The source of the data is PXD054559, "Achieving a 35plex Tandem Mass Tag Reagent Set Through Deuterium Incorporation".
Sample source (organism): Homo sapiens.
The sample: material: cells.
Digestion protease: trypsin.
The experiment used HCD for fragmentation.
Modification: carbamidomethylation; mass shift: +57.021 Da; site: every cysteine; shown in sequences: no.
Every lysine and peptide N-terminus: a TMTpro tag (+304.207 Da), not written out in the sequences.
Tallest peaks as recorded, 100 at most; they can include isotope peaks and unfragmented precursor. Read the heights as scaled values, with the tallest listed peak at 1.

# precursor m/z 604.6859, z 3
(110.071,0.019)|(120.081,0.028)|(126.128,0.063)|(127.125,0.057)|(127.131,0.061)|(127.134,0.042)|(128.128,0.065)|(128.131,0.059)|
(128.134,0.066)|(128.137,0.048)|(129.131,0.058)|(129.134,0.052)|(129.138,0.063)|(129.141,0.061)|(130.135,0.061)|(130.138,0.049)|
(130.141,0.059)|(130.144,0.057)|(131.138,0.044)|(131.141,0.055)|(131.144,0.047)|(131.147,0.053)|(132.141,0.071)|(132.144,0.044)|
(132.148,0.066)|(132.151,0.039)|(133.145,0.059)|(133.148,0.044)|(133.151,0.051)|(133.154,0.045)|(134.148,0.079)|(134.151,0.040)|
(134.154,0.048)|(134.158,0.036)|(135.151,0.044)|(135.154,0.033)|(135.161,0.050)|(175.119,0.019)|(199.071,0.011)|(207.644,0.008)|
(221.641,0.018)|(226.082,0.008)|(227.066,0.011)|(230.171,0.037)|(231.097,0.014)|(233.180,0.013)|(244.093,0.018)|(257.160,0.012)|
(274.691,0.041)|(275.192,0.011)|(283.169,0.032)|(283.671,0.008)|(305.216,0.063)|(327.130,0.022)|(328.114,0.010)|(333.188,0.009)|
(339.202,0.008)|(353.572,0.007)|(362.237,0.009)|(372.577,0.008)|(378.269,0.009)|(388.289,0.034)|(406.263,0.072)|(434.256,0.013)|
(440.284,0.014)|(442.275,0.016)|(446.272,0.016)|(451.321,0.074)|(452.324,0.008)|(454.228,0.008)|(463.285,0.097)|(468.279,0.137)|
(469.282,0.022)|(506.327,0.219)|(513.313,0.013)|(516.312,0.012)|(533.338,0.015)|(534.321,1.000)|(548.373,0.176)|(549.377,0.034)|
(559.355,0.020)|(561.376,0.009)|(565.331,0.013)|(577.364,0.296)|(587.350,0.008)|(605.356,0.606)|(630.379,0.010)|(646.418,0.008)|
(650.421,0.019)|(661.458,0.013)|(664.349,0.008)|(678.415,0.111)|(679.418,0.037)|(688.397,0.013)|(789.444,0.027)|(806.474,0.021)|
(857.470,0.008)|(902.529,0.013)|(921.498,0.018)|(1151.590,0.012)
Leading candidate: YPIQDTELPK
Confidence: secure, 99%
Matched intensity: 49%
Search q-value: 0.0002
Taxon: Homo sapiens
Observed mass: 1811.036 Da
Labelled peaks:
126.128 reporter
127.125 reporter
127.131 reporter
127.134 reporter
128.128 reporter
128.131 reporter
128.134 reporter
128.137 reporter
129.131 reporter
129.134 reporter
129.138 reporter
129.141 reporter
130.135 reporter
130.138 reporter
130.141 reporter
130.144 reporter
131.138 reporter
131.141 reporter
131.144 reporter
131.147 reporter
132.141 reporter
132.144 reporter
132.148 reporter
132.151 reporter
133.145 reporter
133.148 reporter
133.151 reporter
133.154 reporter
134.148 reporter
134.151 reporter
134.154 reporter
134.158 reporter
135.151 reporter
135.154 reporter
135.161 reporter
274.691 y2++
275.192 y2++ 13C
305.216 tag ion
339.202 PIQ internal
440.284 a1
451.321 y1
452.324 y1 13C
454.228 PIQD internal
468.279 b1
469.282 b1 13C
548.373 y2
549.377 y2 13C
565.331 b2
650.421 a3
661.458 y3
678.415 b3
679.418 b3 13C
789.444 b4-NH3
806.474 b4
921.498 b5
1151.590 b7